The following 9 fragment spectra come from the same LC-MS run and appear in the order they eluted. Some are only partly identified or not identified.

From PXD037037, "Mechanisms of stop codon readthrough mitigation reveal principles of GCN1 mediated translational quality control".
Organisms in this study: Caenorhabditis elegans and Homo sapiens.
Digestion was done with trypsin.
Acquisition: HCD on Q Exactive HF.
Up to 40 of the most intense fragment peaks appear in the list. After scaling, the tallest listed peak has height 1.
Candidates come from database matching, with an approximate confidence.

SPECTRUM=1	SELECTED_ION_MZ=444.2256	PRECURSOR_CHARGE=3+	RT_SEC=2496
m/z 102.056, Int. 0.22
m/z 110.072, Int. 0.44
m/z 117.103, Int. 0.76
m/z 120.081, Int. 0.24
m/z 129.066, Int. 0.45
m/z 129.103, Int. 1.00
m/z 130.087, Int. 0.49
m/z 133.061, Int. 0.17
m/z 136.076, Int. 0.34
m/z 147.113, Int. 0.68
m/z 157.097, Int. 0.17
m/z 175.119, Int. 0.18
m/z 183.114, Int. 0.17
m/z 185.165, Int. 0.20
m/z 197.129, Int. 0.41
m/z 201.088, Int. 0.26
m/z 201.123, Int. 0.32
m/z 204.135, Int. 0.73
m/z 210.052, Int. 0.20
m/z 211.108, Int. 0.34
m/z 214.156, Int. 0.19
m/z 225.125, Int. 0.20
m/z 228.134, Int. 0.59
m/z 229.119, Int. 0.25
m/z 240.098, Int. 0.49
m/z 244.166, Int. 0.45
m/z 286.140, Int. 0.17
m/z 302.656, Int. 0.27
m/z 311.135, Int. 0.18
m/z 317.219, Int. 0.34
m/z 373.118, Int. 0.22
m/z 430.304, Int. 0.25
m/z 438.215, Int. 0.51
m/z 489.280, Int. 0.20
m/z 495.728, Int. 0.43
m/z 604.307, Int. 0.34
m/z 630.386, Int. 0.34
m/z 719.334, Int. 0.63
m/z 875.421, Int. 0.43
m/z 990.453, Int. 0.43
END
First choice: VQIDGPSSD(+57.02)VTR - 35%
Measured neutral mass: 1329.655 Da
Annotated peaks: y1 at 175.119; y8 at 875.421; y8 2+ at 438.215; y9 at 990.453; y9 2+ at 495.728; b2 at 228.134; b2-NH3 at 211.108

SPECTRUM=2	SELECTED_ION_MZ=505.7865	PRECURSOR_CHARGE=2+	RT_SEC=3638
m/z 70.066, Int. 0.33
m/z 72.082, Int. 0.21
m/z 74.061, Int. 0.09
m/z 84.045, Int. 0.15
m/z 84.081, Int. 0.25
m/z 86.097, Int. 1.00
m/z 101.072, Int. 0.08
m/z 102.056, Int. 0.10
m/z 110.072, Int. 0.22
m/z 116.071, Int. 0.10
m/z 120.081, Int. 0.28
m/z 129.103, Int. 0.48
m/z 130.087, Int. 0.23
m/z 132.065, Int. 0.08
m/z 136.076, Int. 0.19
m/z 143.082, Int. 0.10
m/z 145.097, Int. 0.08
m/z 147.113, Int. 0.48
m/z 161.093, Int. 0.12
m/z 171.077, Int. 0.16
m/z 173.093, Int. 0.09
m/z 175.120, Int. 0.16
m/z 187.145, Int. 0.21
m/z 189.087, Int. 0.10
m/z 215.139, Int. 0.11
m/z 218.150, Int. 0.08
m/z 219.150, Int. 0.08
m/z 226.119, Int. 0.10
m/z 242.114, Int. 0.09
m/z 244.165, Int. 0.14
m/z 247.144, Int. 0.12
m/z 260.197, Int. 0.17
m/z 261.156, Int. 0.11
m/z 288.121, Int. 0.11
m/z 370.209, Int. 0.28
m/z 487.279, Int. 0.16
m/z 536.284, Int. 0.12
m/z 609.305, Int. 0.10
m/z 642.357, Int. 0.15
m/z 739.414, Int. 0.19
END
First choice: LTLDHAVNK - 30%
Measured neutral mass: 1009.558 Da
Annotated peaks: y1 at 147.113; y2 at 261.156; b2 at 215.139; y1-H2O at 129.103; y1-NH3 at 130.087; a2 at 187.145; imm V at 72.082; imm T at 74.061; imm K-NH3 at 84.081; imm L/I at 86.097; imm H at 110.072

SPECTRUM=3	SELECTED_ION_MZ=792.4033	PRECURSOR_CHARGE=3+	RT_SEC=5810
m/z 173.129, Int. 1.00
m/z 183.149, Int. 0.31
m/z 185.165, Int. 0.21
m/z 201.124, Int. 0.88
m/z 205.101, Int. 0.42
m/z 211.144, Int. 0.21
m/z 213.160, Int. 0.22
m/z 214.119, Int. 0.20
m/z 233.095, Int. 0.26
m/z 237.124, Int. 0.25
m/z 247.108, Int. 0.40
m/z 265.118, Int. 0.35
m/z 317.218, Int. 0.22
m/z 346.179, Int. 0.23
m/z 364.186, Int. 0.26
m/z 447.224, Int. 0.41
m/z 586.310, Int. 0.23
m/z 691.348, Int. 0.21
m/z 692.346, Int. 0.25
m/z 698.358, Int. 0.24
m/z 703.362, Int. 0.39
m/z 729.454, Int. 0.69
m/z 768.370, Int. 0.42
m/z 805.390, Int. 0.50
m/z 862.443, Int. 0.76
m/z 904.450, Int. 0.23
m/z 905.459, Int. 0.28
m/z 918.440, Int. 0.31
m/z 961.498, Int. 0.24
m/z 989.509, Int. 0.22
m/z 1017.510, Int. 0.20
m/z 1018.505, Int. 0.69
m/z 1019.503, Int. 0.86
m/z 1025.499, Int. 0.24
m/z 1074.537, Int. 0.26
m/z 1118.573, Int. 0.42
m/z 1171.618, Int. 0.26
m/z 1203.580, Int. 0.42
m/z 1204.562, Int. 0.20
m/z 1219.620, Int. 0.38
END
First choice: VRAENQYGVGEPLETDDAIVAK isolated at M+1 - 90%
Formula: C102H164N28O37 | Bond coverage: 7 of 21 | Measured neutral mass: 2374.188 Da (M+1 peak) | Order not fixed by the main ion series: V1-Q6, Y7-G8, P12-L13, E14-I19, V20-K22
Annotated peaks: y3 at 317.218; y9 at 961.498; y11 at 1171.618; y11 2+ at 586.310; b6 at 698.358; b8 at 918.440; b9 at 1017.510; b10 at 1074.537; b11 at 1203.580; y2-NH3 at 201.124; internal-GVG at 214.119; b9 13C at 1018.505; b9 13C2 at 1019.503

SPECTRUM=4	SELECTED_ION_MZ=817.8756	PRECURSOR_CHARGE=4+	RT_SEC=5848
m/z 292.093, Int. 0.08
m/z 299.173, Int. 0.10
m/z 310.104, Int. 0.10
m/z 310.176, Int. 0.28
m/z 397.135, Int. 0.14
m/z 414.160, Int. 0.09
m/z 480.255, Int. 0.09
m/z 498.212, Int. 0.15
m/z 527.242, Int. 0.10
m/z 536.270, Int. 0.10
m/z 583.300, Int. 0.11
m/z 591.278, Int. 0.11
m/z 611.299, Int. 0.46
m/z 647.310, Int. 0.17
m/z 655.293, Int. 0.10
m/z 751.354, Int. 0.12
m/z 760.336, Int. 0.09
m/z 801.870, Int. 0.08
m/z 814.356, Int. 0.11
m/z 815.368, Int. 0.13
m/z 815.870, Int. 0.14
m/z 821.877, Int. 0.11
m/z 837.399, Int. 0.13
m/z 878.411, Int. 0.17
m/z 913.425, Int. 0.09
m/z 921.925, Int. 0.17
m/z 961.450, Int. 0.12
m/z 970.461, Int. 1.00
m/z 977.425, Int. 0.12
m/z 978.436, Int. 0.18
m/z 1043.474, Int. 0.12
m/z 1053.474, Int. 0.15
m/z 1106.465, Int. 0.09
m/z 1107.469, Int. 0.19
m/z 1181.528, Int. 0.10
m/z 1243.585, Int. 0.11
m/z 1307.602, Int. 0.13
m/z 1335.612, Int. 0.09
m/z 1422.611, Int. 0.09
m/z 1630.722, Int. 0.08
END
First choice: MAASHLPESEQM(+15.99)PSLNSMEQRELSEEYK isolated at M+1 - 90%
Formula: C135H215N37O51S3 | Bond coverage: 11 of 27 | Measured neutral mass: 3267.473 Da (M+1 peak) | Order not fixed by the main ion series: M1-H5, P7-E8, S9-E10, N16-L23, S24-E26, Y27-K28
Annotated peaks: y2 at 310.176; y5 at 655.293; y13 2+ at 821.877; y14 2+ at 878.411; y15 2+ at 921.925; y16 2+ at 970.461; y16 3+ at 647.310; b5 at 498.212; b6 at 611.299; b8 at 837.399; b10 at 1053.474; b10 2+ at 527.242; b11 at 1181.528; b11 2+ at 591.278; y6-NH3 at 751.354; y15-NH3 2+ at 913.425; y16-H2O 2+ at 961.450; a6 at 583.300

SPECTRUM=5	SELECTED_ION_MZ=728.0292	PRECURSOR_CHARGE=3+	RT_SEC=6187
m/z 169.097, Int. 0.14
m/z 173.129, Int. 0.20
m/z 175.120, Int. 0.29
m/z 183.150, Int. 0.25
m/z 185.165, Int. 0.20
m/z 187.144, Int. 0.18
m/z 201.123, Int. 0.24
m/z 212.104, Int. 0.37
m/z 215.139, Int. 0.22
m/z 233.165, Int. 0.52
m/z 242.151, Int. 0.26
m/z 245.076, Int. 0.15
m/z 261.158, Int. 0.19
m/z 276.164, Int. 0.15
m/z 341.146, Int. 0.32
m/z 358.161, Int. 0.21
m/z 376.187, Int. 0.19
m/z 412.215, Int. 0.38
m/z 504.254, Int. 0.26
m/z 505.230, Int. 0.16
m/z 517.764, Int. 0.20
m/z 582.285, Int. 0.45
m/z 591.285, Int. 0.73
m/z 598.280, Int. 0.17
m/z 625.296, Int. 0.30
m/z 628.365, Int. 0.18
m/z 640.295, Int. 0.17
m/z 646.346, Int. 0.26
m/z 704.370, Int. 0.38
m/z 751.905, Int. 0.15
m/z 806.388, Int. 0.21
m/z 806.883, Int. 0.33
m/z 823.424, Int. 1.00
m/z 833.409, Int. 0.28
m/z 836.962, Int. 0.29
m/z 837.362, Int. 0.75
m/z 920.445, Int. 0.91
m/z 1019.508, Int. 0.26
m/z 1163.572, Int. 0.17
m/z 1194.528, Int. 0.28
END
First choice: HRVW(+15.99)LDPNEVSEISGANSR - 55% or H(+15.99)RVWLDPNEVSEISGANSR - 15%
The site of the modification is ambiguous.
Measured neutral mass: 2181.066 Da
Annotated peaks under the best match: y1 at 175.120; y5 at 504.254; y6 at 591.285; y7 at 704.370; y8 at 833.409; y9 at 920.445; y10 at 1019.508; b6 at 823.424; b6 2+ at 412.215; b8 2+ at 517.764; b9 at 1163.572; b9 2+ at 582.285; b6-NH3 at 806.388; internal-IS-CO at 173.129; internal-IS at 201.123; internal-PN at 212.104; internal-PNE at 341.146

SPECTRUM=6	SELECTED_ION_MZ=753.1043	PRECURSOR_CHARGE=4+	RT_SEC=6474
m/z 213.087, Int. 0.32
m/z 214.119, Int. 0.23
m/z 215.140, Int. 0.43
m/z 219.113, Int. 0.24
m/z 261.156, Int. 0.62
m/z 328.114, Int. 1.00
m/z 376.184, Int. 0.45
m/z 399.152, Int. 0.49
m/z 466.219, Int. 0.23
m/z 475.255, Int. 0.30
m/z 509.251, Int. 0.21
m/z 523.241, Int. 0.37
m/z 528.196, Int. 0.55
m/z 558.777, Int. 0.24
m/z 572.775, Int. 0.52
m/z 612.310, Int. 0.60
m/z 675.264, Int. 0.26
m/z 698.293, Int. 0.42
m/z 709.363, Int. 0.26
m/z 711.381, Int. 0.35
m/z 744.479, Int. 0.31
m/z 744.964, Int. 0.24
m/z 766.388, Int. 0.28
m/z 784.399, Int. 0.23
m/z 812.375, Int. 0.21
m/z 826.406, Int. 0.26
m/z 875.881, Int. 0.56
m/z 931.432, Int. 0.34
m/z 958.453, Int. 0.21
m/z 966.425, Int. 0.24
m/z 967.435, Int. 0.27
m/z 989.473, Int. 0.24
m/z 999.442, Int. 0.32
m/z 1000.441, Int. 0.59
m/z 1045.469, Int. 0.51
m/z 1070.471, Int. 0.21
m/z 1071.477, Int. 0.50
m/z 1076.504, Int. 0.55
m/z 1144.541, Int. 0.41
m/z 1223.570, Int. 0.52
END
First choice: ELARQEGM(+15.99)NVIPDDAEFSYDVHVDNK isolated at M+2 - 99%
Formula: C128H195N35O47S | Bond coverage: 14 of 25 | Measured neutral mass: 3008.388 Da (M+2 peak) | Order not fixed by the main ion series: E1-G7, P12-E16, N25-K26
Annotated peaks: y2 at 261.156; y3 at 376.184; y4 at 475.255; y5 at 612.310; y6 at 711.381; y7 at 826.406; y8 at 989.473; y9 at 1076.504; y10 at 1223.570; y15 2+ at 875.881; b7 at 784.399; b8 at 931.432; b8 2+ at 466.219; b9 at 1045.469; b9 2+ at 523.241; b10 at 1144.541; b10 2+ at 572.775; b6-H2O at 709.363; b7-H2O at 766.388; a2 at 215.140; internal-PD at 213.087; internal-NV at 214.119; internal-PDD at 328.114; internal-PDDA at 399.152; internal-PDDAE at 528.196; internal-PDDAEF at 675.264

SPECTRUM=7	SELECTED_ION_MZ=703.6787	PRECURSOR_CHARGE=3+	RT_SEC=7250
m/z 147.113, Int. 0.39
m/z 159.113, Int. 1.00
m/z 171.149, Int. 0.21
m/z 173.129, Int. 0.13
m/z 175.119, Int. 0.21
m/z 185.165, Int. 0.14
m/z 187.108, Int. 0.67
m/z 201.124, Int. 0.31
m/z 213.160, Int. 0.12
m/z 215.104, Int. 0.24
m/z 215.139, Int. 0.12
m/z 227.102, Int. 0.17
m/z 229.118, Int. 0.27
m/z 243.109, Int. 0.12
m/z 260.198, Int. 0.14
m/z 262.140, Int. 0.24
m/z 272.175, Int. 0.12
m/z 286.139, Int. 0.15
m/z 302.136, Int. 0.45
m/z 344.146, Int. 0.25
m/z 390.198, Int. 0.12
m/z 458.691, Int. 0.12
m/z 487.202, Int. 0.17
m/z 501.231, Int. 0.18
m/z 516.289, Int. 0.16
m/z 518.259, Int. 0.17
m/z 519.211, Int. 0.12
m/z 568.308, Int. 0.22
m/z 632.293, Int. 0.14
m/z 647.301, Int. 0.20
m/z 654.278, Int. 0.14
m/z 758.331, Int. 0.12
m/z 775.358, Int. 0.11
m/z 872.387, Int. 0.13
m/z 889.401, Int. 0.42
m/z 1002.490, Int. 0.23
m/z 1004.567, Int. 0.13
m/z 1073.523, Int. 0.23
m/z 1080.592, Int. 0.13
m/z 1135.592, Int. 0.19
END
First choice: NMDRHFN(+0.98)GMPEYELLIK isolated at M+1 - 40% or NMDRHFNGMPEYELLIK isolated at M+2 - 35%
Deamidation and a 13C precursor both add about 1 Da.
Measured neutral mass: 2108.014 Da (M+1 peak)
Annotated peaks under the best match: y1 at 147.113; y2 at 260.198; y8 at 1004.567; y9 2+ at 568.308; b5 at 654.278; b7 2+ at 458.691; b8 2+ at 487.202

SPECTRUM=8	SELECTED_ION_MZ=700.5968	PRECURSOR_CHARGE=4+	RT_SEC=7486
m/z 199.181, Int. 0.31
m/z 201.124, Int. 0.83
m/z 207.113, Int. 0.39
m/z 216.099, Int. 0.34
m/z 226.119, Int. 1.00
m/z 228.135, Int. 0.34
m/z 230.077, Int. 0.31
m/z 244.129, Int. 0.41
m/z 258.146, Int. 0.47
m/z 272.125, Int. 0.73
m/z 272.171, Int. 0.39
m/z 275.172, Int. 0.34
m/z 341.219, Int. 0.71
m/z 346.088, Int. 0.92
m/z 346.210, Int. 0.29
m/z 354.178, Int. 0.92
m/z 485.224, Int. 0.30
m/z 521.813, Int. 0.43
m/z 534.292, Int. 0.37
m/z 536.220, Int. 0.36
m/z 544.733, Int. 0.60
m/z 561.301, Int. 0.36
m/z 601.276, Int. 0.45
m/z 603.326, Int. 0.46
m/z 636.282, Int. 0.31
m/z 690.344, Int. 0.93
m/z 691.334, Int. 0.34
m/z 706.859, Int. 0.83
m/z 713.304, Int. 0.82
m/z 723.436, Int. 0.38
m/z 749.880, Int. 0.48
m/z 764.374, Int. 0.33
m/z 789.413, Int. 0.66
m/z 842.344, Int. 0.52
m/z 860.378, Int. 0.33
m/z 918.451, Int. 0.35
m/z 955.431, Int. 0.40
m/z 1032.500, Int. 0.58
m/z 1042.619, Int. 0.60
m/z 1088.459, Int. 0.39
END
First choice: HSM(+15.99)LNNFNNIVPQQLNEVENTAQK isolated at M+1 - 90% or H(+15.99)SMLNNFNNIVPQQLNEVENTAQK isolated at M+1 - 5%
The site of the modification is ambiguous.
Formula: C118H188N36O41S | Bond coverage: 13 of 23 | Measured neutral mass: 2798.358 Da (M+1 peak) | Order not fixed by the main ion series: H1-L4, P12-L15, N20-T21, Q23-K24
Annotated peaks under the best match: y2 at 275.172; y3 at 346.210; y5 at 561.301; y6 at 690.344; y7 at 789.413; y8 at 918.451; y9 at 1032.500; y13 2+ at 749.880; b4 at 485.224; b6 at 713.304; b7 at 860.378; b9 at 1088.459; b9 2+ at 544.733; b10 2+ at 601.276; y2-NH3 at 258.146; b9-NH3 2+ at 536.220; internal-PQQ at 354.178

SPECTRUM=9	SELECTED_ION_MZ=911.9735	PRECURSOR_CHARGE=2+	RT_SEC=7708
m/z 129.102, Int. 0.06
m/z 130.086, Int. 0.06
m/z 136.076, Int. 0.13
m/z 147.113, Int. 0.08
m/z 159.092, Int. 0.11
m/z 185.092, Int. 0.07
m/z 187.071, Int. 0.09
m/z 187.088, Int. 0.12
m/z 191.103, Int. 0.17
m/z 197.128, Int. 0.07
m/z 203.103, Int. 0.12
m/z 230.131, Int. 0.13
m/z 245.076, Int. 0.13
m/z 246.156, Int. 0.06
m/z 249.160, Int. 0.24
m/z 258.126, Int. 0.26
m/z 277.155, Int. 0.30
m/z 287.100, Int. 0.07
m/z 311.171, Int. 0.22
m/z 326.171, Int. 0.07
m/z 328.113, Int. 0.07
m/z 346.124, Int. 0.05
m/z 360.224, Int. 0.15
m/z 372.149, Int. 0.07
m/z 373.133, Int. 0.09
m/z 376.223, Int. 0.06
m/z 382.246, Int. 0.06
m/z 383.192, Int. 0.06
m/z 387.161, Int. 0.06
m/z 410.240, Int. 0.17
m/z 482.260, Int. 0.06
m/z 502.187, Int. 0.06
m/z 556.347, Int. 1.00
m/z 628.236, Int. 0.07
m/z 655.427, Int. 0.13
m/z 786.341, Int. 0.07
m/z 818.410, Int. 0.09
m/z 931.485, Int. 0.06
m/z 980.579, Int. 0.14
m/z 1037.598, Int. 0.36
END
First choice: AWEN(+0.98)GNIGPEVVPVNVK - 95%
Formula: C82H127N21O26 | Bond coverage: 8 of 16 | Measured neutral mass: 1821.932 Da | Order not fixed by the main ion series: A1-W2, G5-I7, P9-V12, P13-V14, N15-V16
Annotated peaks: y1 at 147.113; y3 at 360.224; y5 at 556.347; y9 at 980.579; y10 at 1037.598; b2 at 258.126; b3 at 387.161; b4 at 502.187; b7 at 786.341; y1-H2O at 129.102; y1-NH3 at 130.086; a2 at 230.131; internal-VP at 197.128; internal-EN(+0.98) at 245.076; internal-N(+0.98)GN at 287.100; internal-PVN at 311.171; internal-PEV at 326.171; internal-GPEV at 383.192; internal-VPVN at 410.240; imm W at 159.092